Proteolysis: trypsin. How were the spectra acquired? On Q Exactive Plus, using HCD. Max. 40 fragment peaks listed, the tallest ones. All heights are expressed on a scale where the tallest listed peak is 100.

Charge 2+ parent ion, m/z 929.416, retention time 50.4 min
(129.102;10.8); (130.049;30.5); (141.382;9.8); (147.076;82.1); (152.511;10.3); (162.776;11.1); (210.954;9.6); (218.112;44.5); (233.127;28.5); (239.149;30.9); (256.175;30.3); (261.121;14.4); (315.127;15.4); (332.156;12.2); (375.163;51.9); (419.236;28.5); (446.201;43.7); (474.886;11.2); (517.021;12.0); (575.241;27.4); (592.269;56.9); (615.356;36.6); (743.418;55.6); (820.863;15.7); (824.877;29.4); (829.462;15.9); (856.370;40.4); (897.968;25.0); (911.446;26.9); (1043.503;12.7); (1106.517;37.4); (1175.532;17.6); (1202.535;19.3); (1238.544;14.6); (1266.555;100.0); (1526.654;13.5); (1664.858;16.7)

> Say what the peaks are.
147.076 y1, 218.112 y2, 332.156 y3, 592.269 y5, 256.175 b2, 419.236 b3, 615.356 b5, 743.418 b6, 1106.517 b9, 1266.555 b10, 1526.654 b12, 820.863 b13++, 856.370 b14++, 130.049 y1-NH3, 315.127 y3-NH3, 575.241 y5-NH3, 239.149 b2-NH3, 233.127 internal YP-CO, 261.121 internal YP, 375.163 internal PYN, 446.201 internal PYNA

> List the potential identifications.
VRYPVQSM[Oxidation]EC[Carbamidomethyl]PYNAQ - 0.99

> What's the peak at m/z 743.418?
At m/z 743.418 the ion is b6, which denotes the first 6 residues (VRYPVQ), charge 1+.

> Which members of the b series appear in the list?
b2, b3, b5, b6, b9, b10, b12, b13 and b14.